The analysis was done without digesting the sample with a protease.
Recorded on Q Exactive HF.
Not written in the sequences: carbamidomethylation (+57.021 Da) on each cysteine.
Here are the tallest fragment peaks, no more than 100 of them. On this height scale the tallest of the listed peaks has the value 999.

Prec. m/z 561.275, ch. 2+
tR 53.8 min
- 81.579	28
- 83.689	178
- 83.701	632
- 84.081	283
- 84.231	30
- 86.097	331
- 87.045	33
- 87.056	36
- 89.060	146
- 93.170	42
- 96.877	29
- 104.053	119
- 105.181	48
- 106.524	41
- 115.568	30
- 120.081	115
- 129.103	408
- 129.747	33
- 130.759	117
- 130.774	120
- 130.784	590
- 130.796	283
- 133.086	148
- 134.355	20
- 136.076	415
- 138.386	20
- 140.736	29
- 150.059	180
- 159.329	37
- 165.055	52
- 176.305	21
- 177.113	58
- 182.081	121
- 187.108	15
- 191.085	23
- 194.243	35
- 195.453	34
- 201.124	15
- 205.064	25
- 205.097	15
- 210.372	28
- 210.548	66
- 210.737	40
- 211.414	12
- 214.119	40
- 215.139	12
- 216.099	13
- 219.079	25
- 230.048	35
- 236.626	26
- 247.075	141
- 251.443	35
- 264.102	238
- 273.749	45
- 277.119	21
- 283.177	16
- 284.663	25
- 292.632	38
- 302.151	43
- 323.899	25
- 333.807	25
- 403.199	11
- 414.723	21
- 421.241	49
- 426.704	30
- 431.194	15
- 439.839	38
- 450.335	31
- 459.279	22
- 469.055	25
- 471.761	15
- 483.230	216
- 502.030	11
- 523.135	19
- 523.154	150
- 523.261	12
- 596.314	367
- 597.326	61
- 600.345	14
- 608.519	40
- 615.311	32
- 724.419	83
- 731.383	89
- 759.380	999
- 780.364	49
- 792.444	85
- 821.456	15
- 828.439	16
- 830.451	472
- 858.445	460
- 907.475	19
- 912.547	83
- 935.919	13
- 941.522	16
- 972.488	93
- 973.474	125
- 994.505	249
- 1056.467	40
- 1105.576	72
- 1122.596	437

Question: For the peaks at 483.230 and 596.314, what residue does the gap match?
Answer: The separation is 113.084, consistent with leucine or isoleucine (L/I) at residue mass 113.084.

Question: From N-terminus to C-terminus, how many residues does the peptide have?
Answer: 9 residues in total.

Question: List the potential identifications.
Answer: RPNDIYVNM (confidence 99%)

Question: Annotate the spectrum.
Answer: imm L/I = 86.10, imm N = 87.06, imm M = 104.05, imm Y = 136.08, y1 = 150.06, y2-17 = 247.08, y2 = 264.10, b4 = 483.23, b5 = 596.31, a6 = 731.38, b6 = 759.38, a7 = 830.45, b7 = 858.45, b8 = 972.49

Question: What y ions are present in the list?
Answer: y1 and y2.

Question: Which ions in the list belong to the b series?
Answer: b4, b5, b6, b7 and b8.

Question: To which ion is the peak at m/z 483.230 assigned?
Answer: The ion at m/z 483.230 is b4, corresponding to the first 4 residues (RPND), charge 1+.

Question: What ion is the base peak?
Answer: m/z 759.380: b6, the first 6 residues (RPNDIY), charge 1+.